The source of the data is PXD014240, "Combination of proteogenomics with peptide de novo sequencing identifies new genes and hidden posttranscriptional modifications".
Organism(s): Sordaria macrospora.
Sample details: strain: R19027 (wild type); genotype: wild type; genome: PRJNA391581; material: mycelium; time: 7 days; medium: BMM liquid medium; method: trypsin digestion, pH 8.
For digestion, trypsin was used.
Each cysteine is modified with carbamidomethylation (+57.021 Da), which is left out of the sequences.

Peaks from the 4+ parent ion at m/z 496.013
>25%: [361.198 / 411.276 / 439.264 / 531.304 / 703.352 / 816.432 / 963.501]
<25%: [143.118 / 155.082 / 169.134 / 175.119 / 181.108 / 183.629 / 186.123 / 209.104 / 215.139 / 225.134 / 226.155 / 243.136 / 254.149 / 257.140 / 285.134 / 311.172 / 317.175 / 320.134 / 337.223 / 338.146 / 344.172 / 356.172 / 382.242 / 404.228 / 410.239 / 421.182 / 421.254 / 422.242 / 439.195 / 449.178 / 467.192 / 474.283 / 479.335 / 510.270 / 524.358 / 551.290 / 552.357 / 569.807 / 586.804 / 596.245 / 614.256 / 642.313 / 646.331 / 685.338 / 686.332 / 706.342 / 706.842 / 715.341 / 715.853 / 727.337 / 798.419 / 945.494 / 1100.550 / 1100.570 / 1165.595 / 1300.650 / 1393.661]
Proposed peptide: GKGPVIEEAHFLGDGLWR - near certain, 99%
Monoisotopic mass: 1980.0217 Da
Share of listed intensity explained: 75%
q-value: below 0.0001
Taxon: Sordaria macrospora
Neutral mass: 1980.023 Da
Peak annotations:
* 155.08 = int(GP)
* 175.12 = y1
* 181.11 = int(AH-CO)
* 186.12 = b2
* 209.10 = int(AH)
* 215.14 = int(IE-CO)
* 225.13 = b3-H2O
* 243.14 = int(IE)
* 254.15 = int(GPV)
* 257.14 = int(HF-CO)
* 285.13 = int(HF)
* 320.13 = int(EAH-H2O)
* 338.15 = int(EAH)
* 344.17 = y2-NH3
* 356.17 = int(AHF)
* 361.20 = y2
* 382.24 = int(KGPV)
* 421.25 = b5-H2O
* 422.24 = b5-NH3
* 439.26 = b5
* 467.19 = int(EEAH)
* 474.28 = y3
* 524.36 = a6
* 531.30 = y4
* 552.36 = b6
* 642.31 = y11-NH3^2+
* 646.33 = y5
* 685.34 = y6-H2O
* 686.33 = y6-NH3
* 703.35 = y6
* 706.34 = y12-H2O^2+
* 706.84 = y12-NH3^2+
* 715.34 = y12^2+
* 798.42 = y7-H2O
* 816.43 = y7
* 945.49 = y8-H2O
* 963.50 = y8
* 1100.57 = y9
* 1165.60 = b11
* 1300.65 = y11